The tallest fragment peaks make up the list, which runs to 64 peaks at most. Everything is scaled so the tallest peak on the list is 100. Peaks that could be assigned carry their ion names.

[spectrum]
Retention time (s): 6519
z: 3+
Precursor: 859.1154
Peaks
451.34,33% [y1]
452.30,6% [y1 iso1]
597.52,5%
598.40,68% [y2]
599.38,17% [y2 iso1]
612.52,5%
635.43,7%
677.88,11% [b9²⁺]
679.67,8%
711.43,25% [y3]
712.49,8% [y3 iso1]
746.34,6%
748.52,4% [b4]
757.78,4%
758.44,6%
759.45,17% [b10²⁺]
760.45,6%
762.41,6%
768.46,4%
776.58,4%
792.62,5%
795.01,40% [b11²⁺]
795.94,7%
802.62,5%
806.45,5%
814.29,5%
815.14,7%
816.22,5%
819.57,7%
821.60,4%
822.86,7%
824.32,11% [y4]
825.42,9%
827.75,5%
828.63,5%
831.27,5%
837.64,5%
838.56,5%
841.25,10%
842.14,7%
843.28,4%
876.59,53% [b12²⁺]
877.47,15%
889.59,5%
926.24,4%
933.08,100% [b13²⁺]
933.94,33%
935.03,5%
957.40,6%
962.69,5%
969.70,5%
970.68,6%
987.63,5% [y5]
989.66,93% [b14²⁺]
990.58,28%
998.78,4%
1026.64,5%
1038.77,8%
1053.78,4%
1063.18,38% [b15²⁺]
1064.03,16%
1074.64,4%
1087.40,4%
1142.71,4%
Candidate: (+304.21)-MVNVDMNDMYAYLLFK(+304.21)
Chance of being right: 90%
Competing matches: none
Formula: C105[13C]14H185N21[15N]4O31S3; Monoisotopic mass: 2574.3182 Da; Precursor error: +2.4 ppm; Explained intensity: 61%; Bonds covered: 8 of 15; Protein match: 1-phosphatidylinositol 4,5-bisphosphate phosphodiesterase delta-3 (PLCD3, Q8N3E9); Neutral mass: 2574.324 Da; Order taken from the database: M1-V4, D5-M9

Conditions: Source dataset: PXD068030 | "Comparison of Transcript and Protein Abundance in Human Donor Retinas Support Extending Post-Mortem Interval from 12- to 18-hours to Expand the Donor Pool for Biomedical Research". Sample: Homo sapiens. Recorded for this sample: material: retina (macular punch inferior to fovea); mixed in multiplex: post-mortem interval 12 h and 18 h, 7 donors; fraction: high pH fraction 34% acetonitrile. Cleavage enzyme: trypsin. Tandem mass spectra were obtained on Orbitrap Eclipse by means of CID fragmentation. Fragments were measured at unit resolution, so match them within 0.5 m/z.